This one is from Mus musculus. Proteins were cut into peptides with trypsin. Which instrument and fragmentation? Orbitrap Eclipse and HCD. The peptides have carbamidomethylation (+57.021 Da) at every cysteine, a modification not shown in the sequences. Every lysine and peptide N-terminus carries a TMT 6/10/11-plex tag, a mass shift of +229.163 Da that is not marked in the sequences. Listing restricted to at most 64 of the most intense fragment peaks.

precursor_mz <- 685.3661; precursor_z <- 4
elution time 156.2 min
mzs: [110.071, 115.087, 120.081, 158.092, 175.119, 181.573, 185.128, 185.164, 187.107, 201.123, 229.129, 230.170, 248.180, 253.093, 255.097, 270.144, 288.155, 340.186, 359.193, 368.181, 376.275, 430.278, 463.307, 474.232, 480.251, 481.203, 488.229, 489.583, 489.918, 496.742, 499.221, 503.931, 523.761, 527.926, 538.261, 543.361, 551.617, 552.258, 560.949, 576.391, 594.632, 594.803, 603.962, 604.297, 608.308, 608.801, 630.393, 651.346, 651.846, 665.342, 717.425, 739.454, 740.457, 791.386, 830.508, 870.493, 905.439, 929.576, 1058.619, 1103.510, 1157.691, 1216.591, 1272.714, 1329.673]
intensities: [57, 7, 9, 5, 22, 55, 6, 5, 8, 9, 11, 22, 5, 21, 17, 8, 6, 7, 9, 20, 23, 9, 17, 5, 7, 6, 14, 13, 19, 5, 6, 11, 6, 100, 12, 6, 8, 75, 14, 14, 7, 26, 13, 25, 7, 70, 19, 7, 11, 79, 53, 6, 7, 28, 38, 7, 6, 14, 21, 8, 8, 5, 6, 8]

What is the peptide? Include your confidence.
#1 GNRECEQILHDVEVLSSLALAR (confidence 99%)

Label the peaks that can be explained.
imm. H at 110.071; y1-NH3 at 158.092; y1 at 175.119; int. LA at 185.128; int. LS at 201.123; y2-NH3 at 229.129; intact tag at 230.170; int. HD at 253.093; int. LSS-H2O at 270.144; int. LSS at 288.155; int. SSLA at 359.193; y4 at 430.278; int. HDVE at 481.203; b6^2+ at 488.229; b10^3+ at 489.583; b10^3+ 13C at 489.918; b11^3+ at 527.926; y5 at 543.361; b7^2+ at 552.258; b12^3+ at 560.949; b13^3+ at 603.962; b13^3+ 13C at 604.297; b8^2+ at 608.801; y6 at 630.393; b9^2+ at 665.342; y7 at 717.425; b11^2+ at 791.386; y8 at 830.508; b13^2+ at 905.439; y9 at 929.576; y10 at 1058.619; b7 at 1103.510; y11 at 1157.691; b8 at 1216.591; y12 at 1272.714; b9 at 1329.673

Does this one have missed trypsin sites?
Yes: after R3 (1 in all).

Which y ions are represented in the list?
y1, y4, y5, y6, y7, y8, y9, y10, y11 and y12.

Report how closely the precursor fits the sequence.
By calculation the m/z is 685.3669, which means an error of -1.1 ppm.